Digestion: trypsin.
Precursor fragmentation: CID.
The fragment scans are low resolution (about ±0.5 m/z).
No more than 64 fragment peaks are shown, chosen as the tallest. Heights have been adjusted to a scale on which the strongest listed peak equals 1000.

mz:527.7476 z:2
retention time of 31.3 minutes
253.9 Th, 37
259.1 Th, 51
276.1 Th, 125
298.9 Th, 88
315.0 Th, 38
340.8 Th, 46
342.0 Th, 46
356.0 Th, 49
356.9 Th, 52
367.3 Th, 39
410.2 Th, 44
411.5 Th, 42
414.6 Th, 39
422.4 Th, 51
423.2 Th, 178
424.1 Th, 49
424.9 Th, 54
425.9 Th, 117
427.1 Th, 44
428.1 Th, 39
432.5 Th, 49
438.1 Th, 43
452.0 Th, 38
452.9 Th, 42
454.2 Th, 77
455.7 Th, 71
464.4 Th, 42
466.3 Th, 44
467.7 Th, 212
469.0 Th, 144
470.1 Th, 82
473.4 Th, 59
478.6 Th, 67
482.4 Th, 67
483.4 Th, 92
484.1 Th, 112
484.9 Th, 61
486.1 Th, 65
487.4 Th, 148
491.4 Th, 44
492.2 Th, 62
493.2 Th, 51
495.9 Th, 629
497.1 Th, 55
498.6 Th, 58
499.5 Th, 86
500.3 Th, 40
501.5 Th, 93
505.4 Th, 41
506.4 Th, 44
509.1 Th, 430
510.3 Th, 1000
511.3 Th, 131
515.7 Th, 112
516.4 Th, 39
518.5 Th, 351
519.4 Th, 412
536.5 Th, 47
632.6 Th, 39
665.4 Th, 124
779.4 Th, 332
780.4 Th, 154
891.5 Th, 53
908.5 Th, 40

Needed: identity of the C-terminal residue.
K (lysine).

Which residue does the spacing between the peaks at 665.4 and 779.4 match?
Observed 114.0, residue mass 114.0, matched to asparagine (N).

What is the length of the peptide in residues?
The peptide has 8 residues.

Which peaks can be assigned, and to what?
423.2 → y3 +FEK
665.4 → y5 +EL
779.4 → y6 +N
908.5 → b7
276.1 → b2 or y2
518.5 → parent-18^2
424.1 → y3 isotope
780.4 → y6 isotope

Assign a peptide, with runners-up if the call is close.
M(+15.99)QNELFEK - 99%

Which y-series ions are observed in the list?
y3, y5 and y6.

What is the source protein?
Multidrug export protein MepA (SAMN02745229_02121, A0A1M5ZCI5, Butyrivibrio fibrisolvens), residues 1 to 8.